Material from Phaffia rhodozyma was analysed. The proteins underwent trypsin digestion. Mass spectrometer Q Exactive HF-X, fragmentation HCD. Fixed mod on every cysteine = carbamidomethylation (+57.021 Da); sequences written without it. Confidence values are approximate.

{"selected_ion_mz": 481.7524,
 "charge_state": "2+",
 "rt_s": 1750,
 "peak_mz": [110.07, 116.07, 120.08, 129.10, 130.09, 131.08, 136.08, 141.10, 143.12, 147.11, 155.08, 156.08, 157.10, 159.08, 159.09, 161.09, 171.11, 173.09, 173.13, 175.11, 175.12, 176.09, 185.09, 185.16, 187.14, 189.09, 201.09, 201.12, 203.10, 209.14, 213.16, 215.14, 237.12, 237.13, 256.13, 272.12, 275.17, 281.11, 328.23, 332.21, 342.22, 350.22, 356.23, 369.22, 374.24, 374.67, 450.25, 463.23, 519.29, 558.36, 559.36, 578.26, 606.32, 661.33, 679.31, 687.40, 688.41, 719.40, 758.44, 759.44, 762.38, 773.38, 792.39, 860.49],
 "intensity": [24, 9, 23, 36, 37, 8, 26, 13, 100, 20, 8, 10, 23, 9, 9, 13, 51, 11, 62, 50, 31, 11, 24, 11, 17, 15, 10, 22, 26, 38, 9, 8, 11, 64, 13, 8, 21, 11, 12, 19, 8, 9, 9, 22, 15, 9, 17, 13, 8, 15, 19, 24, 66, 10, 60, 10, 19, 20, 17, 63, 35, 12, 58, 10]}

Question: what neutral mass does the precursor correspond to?
961.490 Da. Working: subtract the proton mass 1.00728 from the m/z, then multiply by 2.

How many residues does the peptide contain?
Number of residues: 9.

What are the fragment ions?
y1-H2O: 129.10
y1-NH3: 130.09
a2: 143.12
y1: 147.11
b2: 171.11
y2-NH3: 201.12
y4: 463.23
y5: 578.26
y6: 679.31
y7: 792.39

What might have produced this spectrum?
AVITDNMAK, high, 99%

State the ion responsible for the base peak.
m/z 143.12 corresponds to a2, i.e. the first 2 residues (AV), charge 1+, minus CO.

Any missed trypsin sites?
Count: 0.

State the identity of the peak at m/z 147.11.
m/z 147.11: y1, the last residue (K), charge 1+.